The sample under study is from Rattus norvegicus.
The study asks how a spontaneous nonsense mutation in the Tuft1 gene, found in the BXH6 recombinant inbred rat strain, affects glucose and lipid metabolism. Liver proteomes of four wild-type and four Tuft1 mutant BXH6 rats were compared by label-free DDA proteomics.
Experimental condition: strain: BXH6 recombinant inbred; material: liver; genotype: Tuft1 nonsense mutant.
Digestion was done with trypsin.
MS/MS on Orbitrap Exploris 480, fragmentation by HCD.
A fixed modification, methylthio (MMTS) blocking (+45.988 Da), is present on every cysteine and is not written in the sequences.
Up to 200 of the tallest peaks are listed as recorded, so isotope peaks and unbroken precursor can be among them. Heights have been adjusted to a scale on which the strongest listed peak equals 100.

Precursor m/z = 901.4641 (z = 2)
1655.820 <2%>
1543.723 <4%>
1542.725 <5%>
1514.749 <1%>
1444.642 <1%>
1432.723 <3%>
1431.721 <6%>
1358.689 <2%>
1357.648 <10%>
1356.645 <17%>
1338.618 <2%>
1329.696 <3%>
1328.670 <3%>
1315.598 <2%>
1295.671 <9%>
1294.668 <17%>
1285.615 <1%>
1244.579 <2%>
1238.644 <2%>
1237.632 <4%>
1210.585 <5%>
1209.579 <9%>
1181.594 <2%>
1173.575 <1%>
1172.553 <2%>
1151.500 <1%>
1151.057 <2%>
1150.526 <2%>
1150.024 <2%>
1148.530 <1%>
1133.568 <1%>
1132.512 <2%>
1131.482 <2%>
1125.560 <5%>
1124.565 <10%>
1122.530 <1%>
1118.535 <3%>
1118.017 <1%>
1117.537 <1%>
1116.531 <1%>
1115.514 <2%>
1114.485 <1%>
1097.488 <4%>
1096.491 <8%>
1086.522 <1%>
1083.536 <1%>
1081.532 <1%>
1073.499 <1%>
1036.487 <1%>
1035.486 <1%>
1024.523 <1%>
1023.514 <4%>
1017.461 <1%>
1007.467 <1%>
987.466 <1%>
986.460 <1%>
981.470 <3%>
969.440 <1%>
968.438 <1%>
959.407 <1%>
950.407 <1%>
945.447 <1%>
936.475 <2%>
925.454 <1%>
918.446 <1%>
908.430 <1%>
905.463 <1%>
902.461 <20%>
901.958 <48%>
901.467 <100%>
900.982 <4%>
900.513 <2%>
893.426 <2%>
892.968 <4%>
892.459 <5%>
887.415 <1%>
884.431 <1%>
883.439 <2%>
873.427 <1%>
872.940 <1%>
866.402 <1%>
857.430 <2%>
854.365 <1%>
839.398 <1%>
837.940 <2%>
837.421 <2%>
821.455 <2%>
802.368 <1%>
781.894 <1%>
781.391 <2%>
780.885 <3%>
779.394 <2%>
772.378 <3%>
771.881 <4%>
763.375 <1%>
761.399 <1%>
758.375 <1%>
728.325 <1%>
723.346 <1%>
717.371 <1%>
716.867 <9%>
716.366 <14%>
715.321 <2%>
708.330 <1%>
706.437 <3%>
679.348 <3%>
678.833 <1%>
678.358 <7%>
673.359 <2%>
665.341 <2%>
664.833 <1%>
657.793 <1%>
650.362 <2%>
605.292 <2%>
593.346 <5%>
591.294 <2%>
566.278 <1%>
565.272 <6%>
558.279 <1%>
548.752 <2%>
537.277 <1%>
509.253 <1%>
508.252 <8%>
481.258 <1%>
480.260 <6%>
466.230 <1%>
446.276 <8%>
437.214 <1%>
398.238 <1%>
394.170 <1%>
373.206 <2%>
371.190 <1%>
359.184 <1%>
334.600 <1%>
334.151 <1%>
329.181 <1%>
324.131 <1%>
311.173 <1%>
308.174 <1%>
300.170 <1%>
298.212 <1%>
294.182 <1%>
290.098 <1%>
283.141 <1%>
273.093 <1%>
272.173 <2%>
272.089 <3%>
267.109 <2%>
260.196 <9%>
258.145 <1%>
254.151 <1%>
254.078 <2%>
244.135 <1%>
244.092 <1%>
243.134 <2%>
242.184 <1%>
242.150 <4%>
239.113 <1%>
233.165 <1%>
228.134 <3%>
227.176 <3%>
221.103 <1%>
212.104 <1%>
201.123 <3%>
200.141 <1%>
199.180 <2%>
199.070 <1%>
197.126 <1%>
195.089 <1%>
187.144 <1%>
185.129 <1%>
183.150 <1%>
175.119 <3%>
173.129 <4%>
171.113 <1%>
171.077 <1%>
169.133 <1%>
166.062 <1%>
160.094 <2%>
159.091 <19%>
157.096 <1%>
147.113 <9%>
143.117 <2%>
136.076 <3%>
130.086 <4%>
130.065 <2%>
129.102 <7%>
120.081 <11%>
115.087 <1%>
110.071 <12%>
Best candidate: GALEHGITSDDIFWLK (confidence 99%)
Formula: C83H124N20O25; Share of listed intensity explained: 50%; Protein's organism: Rattus norvegicus; Order not fixed by the main ion series: none
Peak assignments: 159.091 [Imm-W]; 1294.668 [y11]; 1356.645 [b13]; 716.366 [y12^2+]; 110.071 [Imm-H]; 120.081 [Imm-F]; 1124.565 [y9]; 1357.648 [b13 isotope]; 260.196 [y2]; 1209.579 [b12]; 1295.671 [y11 isotope]; 716.867 [y12^2+ isotope]; 147.113 [y1]; 508.252 [b5]; 446.276 [y3]; 1096.491 [b11]; 678.358 [b7]; 129.102 [y1-18]; 480.260 [a5]; 565.272 [b6]; 1431.721 [y12]; 1542.725 [b14]; 892.459 [parent-18^2+]; 1210.585 [b12 isotope]; 593.346 [y4]; 1125.560 [y9 isotope]; 1097.488 [b11 isotope]; 1543.723 [b14 isotope]; 892.968 [parent-18^2+ isotope]; 242.150 [b3]; 771.881 [y13-18^2+]; 1023.514 [y8]; 1237.632 [y10]; 130.086 [y1-17]; 780.885 [y13^2+]; 706.437 [y5]; 1432.723 [y12 isotope]; 981.470 [b10]; 772.378 [y13-18^2+ isotope]; 1238.644 [y10 isotope]; 267.109 [int(EH)]; 821.455 [y6]; 650.362 [a7]; 837.421 [y14^2+]; 779.394 [b8]; 781.391 [y13^2+ isotope]; 272.173 [int(WL-28)]; 243.134 [int(LE)]; 1655.820 [b15]; 1338.618 [b13-18]; 548.752 [b11^2+]; 936.475 [y7]; 143.117 [int(GI-28)]; 605.292 [b12^2+]; 160.094 [Imm-W isotope]; 509.253 [b5 isotope]; 678.833 [b13^2+]; 1024.523 [y8 isotope]; 195.089 [int(HG)]; 308.174 [int(HGI)]; 761.399 [b8-18]; 717.371 [y12^2+ 2nd isotope]; 437.214 [int(LEHG)]; 371.190 [b4]; 566.278 [b6 isotope]; 537.277 [a6]; 171.113 [int(GI)]; 300.170 [int(WL)]; 781.894 [y13^2+ 2nd isotope]; 872.940 [y15^2+]; 185.129 [int(AL)]; 239.113 [int(EH-28)]; 244.135 [int(LE) isotope]; 324.131 [int(EHG)]